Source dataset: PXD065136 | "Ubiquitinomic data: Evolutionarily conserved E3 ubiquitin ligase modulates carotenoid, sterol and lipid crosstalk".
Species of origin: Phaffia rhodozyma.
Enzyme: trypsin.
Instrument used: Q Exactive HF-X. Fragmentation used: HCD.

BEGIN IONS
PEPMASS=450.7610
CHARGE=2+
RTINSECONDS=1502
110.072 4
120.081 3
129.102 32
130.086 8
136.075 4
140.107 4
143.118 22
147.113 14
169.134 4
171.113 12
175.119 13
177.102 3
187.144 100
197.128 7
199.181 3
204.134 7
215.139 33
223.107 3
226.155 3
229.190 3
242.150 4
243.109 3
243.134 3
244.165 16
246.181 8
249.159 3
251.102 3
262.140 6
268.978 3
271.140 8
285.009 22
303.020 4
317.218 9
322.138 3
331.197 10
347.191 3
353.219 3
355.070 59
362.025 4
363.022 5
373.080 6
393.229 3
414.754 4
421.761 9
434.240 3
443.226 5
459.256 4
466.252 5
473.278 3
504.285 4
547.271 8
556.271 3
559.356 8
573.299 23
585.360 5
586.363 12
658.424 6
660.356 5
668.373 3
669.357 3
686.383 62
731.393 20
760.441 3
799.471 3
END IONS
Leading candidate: TLLNQSPK (99%)
PTMs: none
Calculated monoisotopic mass: 899.5076 Da
Precursor error: -0.2 ppm
Cleavages seen: 7 of 7
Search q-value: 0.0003
Species: Phaffia rhodozyma
Residues whose order the peaks leave open: none
Marked peaks: 147.113 is y1, 244.165 is y2, 331.197 is y3, 459.256 is y4, 573.299 is y5, 686.383 is y6, 799.471 is y7, 215.139 is b2, 129.102 is y1-H2O, 130.086 is y1-NH3, 226.155 is y2-H2O, 556.271 is y5-NH3, 668.373 is y6-H2O, 669.357 is y6-NH3, 197.128 is b2-H2O, 187.144 is a2, 243.109 is internal NQ, 443.226 is internal LNQS
Likely interfering peptide: AVALAEAEK, 2+, precursor 451.25. Ions: 171.113 is b2, 242.150 is b3, 347.191 is y3, 547.271 is y5, 660.356 is y6, 731.393 is y7